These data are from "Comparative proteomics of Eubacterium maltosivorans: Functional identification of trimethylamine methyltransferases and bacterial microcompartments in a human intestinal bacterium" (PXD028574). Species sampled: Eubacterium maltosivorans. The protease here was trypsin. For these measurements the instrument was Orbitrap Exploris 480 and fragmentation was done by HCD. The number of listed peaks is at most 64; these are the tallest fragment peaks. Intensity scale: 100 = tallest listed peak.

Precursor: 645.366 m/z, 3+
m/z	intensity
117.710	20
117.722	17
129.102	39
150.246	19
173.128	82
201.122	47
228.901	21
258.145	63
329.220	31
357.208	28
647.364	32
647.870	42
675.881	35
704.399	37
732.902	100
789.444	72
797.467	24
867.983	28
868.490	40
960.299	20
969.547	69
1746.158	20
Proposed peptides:
#1 SIGVIGGGPGGLTAAYFLRK - 99%
Modified residues: none; Cleavages seen: 10 of 19; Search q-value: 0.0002; Protein match: 4Fe-4S dicluster domain-containing protein (CPZ25_006590, A0A4P9C6H4); Protein positions: 194-213; Taxon: Eubacterium maltosivorans; Order not shown by the fragments: S1-I2, P9-L12, A15-K20
Fragment assignments:
ion	m/z
y6	797.47
y7	868.49
y8	969.55
y12(2+)	647.36
y13(2+)	675.88
y14(2+)	704.40
y15(2+)	732.90
y16(2+)	789.44
b2	201.12
b3	258.15
b4	357.21
y1-18	129.10
a2	173.13
a4	329.22
y12(2+) isotope	647.87